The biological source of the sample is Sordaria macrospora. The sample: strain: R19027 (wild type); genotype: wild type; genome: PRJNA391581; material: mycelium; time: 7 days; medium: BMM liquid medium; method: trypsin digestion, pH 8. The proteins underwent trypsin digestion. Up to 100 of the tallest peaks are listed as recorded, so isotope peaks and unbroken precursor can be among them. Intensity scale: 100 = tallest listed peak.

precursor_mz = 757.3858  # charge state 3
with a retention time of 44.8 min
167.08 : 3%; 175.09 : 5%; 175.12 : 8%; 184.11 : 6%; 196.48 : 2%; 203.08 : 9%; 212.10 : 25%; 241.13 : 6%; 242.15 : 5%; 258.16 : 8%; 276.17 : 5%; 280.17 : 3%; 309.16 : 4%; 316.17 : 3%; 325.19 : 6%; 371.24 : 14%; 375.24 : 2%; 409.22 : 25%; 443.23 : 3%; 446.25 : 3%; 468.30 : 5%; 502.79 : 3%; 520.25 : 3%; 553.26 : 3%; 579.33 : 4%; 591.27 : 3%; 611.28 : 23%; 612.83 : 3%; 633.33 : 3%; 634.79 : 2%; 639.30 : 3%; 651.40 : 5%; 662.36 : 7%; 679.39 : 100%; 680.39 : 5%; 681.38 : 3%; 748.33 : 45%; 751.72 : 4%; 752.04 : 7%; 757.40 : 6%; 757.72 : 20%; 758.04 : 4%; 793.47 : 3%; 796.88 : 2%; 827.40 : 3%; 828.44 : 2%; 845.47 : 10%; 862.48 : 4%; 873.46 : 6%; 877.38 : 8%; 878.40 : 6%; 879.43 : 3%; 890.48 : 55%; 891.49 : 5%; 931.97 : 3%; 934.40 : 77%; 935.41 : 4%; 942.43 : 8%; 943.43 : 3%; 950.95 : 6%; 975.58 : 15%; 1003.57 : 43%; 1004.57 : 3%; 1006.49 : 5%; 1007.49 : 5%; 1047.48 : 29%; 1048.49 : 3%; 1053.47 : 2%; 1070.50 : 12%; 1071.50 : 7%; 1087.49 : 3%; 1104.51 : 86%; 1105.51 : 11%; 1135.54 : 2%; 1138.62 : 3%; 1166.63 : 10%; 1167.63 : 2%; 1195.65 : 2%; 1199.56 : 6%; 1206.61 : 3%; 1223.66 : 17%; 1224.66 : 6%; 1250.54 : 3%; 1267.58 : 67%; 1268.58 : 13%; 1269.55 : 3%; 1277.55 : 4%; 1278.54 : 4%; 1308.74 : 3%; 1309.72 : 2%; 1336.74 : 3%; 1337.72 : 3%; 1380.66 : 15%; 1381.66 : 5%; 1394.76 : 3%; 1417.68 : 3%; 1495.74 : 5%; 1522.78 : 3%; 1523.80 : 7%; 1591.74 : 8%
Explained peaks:
- y1, 175.12
- int PN-CO, 184.11
- int PN, 212.10
- b2-NH3, 241.13
- b2, 258.16
- int PPN, 309.16
- int PNL, 325.19
- b3, 371.24
- y3, 409.22
- b4, 468.30
- y5, 611.28
- a6, 651.40
- b6-NH3, 662.36
- b6, 679.39
- b6 isotope, 680.39
- y6, 748.33
- parent-NH3+++, 751.72
- a8, 862.48
- b8-NH3, 873.46
- y7, 877.38
- b8, 890.48
- b8 isotope, 891.49
- y8, 934.40
- y8 isotope, 935.41
- b9, 1003.57
- b9 isotope, 1004.57
- y9, 1047.48
- y9 isotope, 1048.49
- y10-NH3, 1087.49
- y10, 1104.51
- y10 isotope, 1105.51
- b10, 1166.63
- b10 isotope, 1167.63
- a11, 1195.65
- b11, 1223.66
- b11 isotope, 1224.66
- y11-NH3, 1250.54
- y11, 1267.58
- y11 isotope, 1268.58
- a12, 1308.74
- b12, 1336.74
- y12, 1380.66
- y12 isotope, 1381.66
- b14, 1522.78
- y14, 1591.74
Leading candidate: TRLPPNPNLYGLGEHSDSFR
Posterior probability: 0.99
Intensity explained: 76% | Neutral mass: 2269.136 Da | Residues whose order the peaks leave open: T1-R2, P5-N6, P7-N8, S16-D17, S18-F19